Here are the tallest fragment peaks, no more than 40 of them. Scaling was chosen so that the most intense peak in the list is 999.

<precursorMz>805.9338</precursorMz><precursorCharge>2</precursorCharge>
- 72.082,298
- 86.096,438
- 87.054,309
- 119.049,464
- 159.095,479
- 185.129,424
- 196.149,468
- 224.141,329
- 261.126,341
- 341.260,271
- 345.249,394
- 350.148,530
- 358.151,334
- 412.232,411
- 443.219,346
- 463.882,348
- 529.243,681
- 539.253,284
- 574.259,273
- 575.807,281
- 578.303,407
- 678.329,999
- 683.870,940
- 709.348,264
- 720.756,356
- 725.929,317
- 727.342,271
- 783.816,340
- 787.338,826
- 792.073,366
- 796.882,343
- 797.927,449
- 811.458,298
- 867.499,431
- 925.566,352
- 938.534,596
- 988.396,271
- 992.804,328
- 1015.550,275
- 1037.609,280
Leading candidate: MSNQLVASALALHQK (prob. 90%)
Molecular formula: C69H119N21O21S; Theoretical neutral mass: 1609.8610 Da; Precursor mass error: -4.9 ppm; Intensity explained: 20%; Protein: Dynein axonemal heavy chain 17 (DNAH17, A0A9L0S2Z6); Position in protein: 2606-2620; Neutral mass: 1609.853 Da
Peak labels: 938.534 y9, 86.096 immonium L/I, 867.499 y8, 412.232 y3, 87.054 immonium N, 72.082 immonium V, 1037.609 y10, 574.259 b5, 727.342 b7-NH3

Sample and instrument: Taxon: Equus caballus. Sample details: material: spermatozoa; method: reversed-phase UHPLC, positive ESI, Q-TOF, auto MS/MS, label-free. Cleavage enzyme: trypsin. The fragments were produced by CID.